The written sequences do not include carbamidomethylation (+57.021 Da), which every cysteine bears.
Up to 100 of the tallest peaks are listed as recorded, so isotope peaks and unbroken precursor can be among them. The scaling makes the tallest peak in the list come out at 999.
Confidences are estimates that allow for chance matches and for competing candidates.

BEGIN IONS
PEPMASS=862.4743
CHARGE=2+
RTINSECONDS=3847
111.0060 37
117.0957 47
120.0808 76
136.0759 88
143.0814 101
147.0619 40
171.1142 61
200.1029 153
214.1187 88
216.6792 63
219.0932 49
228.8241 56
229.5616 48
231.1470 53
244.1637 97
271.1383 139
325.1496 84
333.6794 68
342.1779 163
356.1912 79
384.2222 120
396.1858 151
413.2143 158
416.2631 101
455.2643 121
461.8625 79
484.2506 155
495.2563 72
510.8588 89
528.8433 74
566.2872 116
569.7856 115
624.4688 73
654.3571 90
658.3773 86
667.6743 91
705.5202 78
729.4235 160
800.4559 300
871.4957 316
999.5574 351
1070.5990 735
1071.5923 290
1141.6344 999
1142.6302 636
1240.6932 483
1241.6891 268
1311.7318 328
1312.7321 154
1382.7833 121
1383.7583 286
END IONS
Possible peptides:
1) AAAQAAVAAQAAALEQLR | very high, 99%
Elemental formula: C73H126N24O24 | Calculated mass: 1722.9377 Da | Precursor mass error: -2.1 ppm | Intensity explained: 74% | Protein match: AT-rich interactive domain-containing protein 3A (ARID3A, Q99856) | Residues: 433-450 | Protein's organism: Homo sapiens | Precursor neutral mass: 1722.934 Da
Peak identities: 416.26: y3 | 658.38: y5 | 729.42: y6 | 800.46: y7 | 871.50: y8 | 999.56: y9 | 1070.60: y10 | 1141.63: y11 | 1240.69: y12 | 1311.73: y13 | 1382.78: y14 | 143.08: b2 | 214.12: b3 | 342.18: b4 | 413.21: b5 | 484.25: b6 | 654.36: b8 | 325.15: b4-NH3 | 396.19: b5-NH3 | 566.29: b7-NH3 | 171.11: int. AV | 200.10: int. AQ | 271.14: int. AAQ | 1142.63: y11+i | 1241.69: y12+i | 1312.73: y13+i

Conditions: The sample was taken from Homo sapiens. Ions fragmented via HCD.